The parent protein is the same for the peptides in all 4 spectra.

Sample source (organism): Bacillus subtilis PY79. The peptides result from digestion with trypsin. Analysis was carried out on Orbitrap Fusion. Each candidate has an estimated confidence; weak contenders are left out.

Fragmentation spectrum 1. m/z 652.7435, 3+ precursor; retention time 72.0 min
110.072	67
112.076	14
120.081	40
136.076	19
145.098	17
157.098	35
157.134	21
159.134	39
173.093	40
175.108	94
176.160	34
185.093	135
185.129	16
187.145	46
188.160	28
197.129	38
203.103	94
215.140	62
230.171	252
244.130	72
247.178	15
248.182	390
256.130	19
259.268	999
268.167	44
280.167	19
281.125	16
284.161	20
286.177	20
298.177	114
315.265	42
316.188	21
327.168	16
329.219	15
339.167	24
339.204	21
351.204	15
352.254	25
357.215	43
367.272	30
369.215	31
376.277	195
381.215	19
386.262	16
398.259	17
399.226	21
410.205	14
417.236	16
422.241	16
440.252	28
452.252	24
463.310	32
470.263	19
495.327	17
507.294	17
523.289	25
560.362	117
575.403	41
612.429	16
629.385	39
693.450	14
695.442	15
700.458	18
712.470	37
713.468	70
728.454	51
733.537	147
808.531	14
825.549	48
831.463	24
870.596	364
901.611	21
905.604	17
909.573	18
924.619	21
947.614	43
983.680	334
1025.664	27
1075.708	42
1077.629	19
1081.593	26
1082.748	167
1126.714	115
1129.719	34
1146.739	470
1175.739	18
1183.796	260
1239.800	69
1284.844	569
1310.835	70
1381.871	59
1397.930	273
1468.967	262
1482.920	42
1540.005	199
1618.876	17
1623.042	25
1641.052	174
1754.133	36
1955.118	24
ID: TTLTAAITTVLHK[TMT6plex]K[TMT6plex] [confident, 99%]
Peak annotations: {"376.277": "y(1) +K[TMT6plex]", "733.537": "y(2) +K[TMT6plex]", "367.272": "y(2)++", "870.596": "y(3) +H", "983.680": "y(4) +L", "1082.748": "y(5) +V", "1183.796": "y(6) +T", "1284.844": "y(7) +T", "1397.930": "y(8) +I", "1468.967": "y(9) +A", "1540.005": "y(10) +A", "1641.052": "y(11) +T", "1754.133": "y(12) +L", "203.103": "b(2) +TT", "316.188": "b(3) +L", "417.236": "b(4) +T", "1623.042": "y(11)-H2O", "185.093": "b(2)-H2O", "298.177": "b(3)-H2O", "399.226": "b(4)-H2O", "470.263": "b(5)-H2O", "175.108": "a(2)", "145.098": "internal-TA-CO", "157.134": "internal-AI-CO", "173.093": "internal-TA", "185.129": "internal-AI", "187.145": "internal-TL-CO", "197.129": "internal-TL-H2O", "215.140": "internal-TL", "244.130": "internal-TAA", "268.167": "internal-LTA-H2O", "286.177": "internal-LTA", "357.215": "internal-LTAA", "495.327": "internal-HK[TMT6plex]", "110.072": "Imm-H", "230.171": "whole tag"}

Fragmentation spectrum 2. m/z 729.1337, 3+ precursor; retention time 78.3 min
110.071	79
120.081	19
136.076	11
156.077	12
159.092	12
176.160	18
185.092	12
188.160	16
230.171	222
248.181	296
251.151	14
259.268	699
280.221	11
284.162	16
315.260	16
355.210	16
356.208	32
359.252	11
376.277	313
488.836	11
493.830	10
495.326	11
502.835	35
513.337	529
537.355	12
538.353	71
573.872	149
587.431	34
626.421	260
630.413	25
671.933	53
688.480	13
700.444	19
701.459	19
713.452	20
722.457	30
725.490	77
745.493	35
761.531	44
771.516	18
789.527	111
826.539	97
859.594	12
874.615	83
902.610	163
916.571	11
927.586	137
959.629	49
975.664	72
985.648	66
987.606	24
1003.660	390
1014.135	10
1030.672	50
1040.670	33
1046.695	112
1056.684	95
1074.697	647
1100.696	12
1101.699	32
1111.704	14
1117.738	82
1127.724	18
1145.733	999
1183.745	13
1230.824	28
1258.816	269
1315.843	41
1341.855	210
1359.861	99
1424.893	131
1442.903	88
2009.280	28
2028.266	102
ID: [TMT6plex]-K[TMT6plex]TTLTAAITTVLHK[TMT6plex] [confident, 99%]
Peak annotations: {"376.277": "y(1) +K[TMT6plex]", "513.337": "y(2) +H", "626.421": "y(3) +L", "725.490": "y(4) +V", "826.539": "y(5) +T", "927.586": "y(6) +T", "1040.670": "y(7) +I", "1111.704": "y(8) +A", "587.431": "b(1) +[TMT6plex]-K[TMT6plex]", "688.480": "b(2) +T", "789.527": "b(3) +T", "902.610": "b(4) +L", "1003.660": "b(5) +T", "1074.697": "b(6) +A", "1145.733": "b(7) +A", "1258.816": "b(8) +I", "1359.861": "b(9) +T", "359.252": "y(1)-NH3", "495.326": "y(2)-H2O", "771.516": "b(3)-H2O", "985.648": "b(5)-H2O", "1056.684": "b(6)-H2O", "1127.724": "b(7)-H2O", "1341.855": "b(9)-H2O", "1442.903": "b(10)-H2O", "761.531": "a(3)", "874.615": "a(4)", "975.664": "a(5)", "1046.695": "a(6)", "1117.738": "a(7)", "1230.824": "a(8)", "251.151": "internal-LH", "110.071": "Imm-H", "230.171": "whole tag"}

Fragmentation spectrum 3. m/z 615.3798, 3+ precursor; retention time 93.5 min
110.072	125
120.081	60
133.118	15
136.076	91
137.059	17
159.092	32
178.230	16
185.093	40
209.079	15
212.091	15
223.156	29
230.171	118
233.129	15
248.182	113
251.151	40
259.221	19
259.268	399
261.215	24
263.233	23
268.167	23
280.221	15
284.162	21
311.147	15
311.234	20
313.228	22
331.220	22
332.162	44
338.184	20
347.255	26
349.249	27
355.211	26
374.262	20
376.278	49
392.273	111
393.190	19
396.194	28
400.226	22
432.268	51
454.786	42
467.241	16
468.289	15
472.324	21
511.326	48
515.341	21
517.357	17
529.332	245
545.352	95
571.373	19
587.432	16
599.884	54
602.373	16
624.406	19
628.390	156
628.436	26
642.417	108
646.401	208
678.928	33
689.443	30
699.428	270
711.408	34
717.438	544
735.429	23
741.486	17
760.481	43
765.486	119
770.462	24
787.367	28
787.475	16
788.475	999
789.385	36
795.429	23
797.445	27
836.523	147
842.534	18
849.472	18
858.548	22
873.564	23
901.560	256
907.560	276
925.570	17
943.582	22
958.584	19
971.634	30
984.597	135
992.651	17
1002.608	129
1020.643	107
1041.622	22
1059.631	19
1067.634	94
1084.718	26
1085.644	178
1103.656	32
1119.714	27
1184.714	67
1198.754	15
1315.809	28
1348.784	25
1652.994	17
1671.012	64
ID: [TMT6plex]-TTLTAAITTVLH[Oxidation]K[TMT6plex] [fairly confident, 90%]
Peak annotations: {"376.278": "y(1) +K[TMT6plex]", "529.332": "y(2) +H[Oxidation]", "642.417": "y(3) +L", "741.486": "y(4) +V", "842.534": "y(5) +T", "943.582": "y(6) +T", "331.220": "b(1) +[TMT6plex]-T", "432.268": "b(2) +T", "545.352": "b(3) +L", "646.401": "b(4) +T", "717.438": "b(5) +A", "788.475": "b(6) +A", "901.560": "b(7) +I", "1002.608": "b(8) +T", "1103.656": "b(9) +T", "1315.809": "b(11) +VL", "624.406": "y(3)-H2O", "925.570": "y(6)-H2O", "628.390": "b(4)-H2O", "699.428": "b(5)-H2O", "770.462": "b(6)-H2O", "984.597": "b(8)-H2O", "1085.644": "b(9)-H2O", "1184.714": "b(10)-H2O", "517.357": "a(3)", "689.443": "a(5)", "760.481": "a(6)", "873.564": "a(7)", "110.072": "Imm-H", "230.171": "whole tag"}

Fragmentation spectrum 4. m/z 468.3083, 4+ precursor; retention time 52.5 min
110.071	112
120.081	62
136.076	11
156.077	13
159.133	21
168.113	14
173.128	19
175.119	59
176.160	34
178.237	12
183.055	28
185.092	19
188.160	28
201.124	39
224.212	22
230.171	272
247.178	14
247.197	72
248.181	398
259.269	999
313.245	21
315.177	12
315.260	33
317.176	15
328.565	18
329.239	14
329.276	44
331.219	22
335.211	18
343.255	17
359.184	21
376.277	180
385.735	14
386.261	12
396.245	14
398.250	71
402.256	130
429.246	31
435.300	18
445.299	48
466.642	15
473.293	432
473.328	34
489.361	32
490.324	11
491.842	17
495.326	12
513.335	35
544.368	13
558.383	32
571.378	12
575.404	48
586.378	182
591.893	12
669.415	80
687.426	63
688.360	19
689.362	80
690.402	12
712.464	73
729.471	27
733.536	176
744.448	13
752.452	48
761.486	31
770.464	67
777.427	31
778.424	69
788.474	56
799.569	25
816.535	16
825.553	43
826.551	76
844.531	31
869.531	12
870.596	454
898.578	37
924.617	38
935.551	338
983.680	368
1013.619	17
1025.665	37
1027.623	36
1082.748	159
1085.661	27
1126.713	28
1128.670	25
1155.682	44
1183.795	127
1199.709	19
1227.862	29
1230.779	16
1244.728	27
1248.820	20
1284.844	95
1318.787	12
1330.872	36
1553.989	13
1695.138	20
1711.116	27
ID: [TMT6plex]-TAAITTVLHK[TMT6plex]K[TMT6plex] [confident, 99%]
Peak annotations: {"376.277": "y(1) +K[TMT6plex]", "733.536": "y(2) +K[TMT6plex]", "870.596": "y(3) +H", "983.680": "y(4) +L", "328.565": "y(4)+++", "1082.748": "y(5) +V", "1183.795": "y(6) +T", "1284.844": "y(7) +T", "466.642": "y(8)+++ +I", "490.324": "y(9)+++ +A", "331.219": "b(1) +[TMT6plex]-T", "402.256": "b(2) +A", "473.293": "b(3) +A", "586.378": "b(4) +I", "687.426": "b(5) +T", "788.474": "b(6) +T", "669.415": "b(5)-H2O", "770.464": "b(6)-H2O", "869.531": "b(7)-H2O", "445.299": "a(3)", "558.383": "a(4)", "173.128": "internal-TV-CO", "201.124": "internal-TV", "495.326": "internal-HK[TMT6plex]", "110.071": "Imm-H", "230.171": "whole tag"}

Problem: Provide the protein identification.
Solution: Elongation factor Tu (tuf, P33166).

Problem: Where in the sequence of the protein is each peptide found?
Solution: KTTLTAAITTVLHK (25-38), TTLTAAITTVLHK (26-38), TTLTAAITTVLHKK (26-39), TAAITTVLHKK (29-39).

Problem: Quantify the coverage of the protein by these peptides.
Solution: Covered residues: 15/396 (4%).